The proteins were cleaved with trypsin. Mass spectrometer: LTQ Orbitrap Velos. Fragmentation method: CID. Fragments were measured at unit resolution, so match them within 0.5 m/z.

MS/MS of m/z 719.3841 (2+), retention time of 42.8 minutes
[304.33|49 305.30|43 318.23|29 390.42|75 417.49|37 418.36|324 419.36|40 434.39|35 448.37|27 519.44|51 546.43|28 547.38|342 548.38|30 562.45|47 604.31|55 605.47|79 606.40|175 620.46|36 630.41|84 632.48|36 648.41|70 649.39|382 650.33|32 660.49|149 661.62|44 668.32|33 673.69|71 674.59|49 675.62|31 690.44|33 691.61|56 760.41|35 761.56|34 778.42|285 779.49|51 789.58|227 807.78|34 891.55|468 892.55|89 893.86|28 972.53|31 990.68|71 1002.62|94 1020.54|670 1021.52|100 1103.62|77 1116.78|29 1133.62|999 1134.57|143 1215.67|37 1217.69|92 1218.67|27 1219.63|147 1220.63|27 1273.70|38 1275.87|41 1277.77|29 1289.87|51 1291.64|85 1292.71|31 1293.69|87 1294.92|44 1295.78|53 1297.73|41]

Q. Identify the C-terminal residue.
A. That is arginine (R).

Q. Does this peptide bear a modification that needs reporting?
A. Yes, it has an iTRAQ 8-plex tag on the N-terminus and carbamidomethylation on C8.

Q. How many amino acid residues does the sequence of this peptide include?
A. Residue count: 9.

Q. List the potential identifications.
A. [iTRAQ8plex]-LEIESNIC[Carbamidomethyl]R
Confidence: confident

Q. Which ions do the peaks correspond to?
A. y2-NH3 = 318.23, a1 = 390.42, b1 = 418.36, b1+i = 419.36, y3 = 448.37, a2 = 519.44, b2 = 547.38, b2+i = 548.38, y4 = 562.45, a3 = 632.48, y5 = 649.39, y5+i = 650.33, b3 = 660.49, b3+i = 661.62, y6-H2O = 760.41, y6 = 778.42, y6+i = 779.49, b4 = 789.58, y7 = 891.55, y7+i = 892.55, b6-H2O = 972.53, b6 = 990.68, y8-H2O = 1002.62, y8 = 1020.54, y8+i = 1021.52, b7 = 1103.62

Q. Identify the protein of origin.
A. A-kinase anchor protein 10, mitochondrial (Akap10, A0A8I6ABZ8, Rattus norvegicus), residues 461 to 469; number of other genes with the same peptide: 1.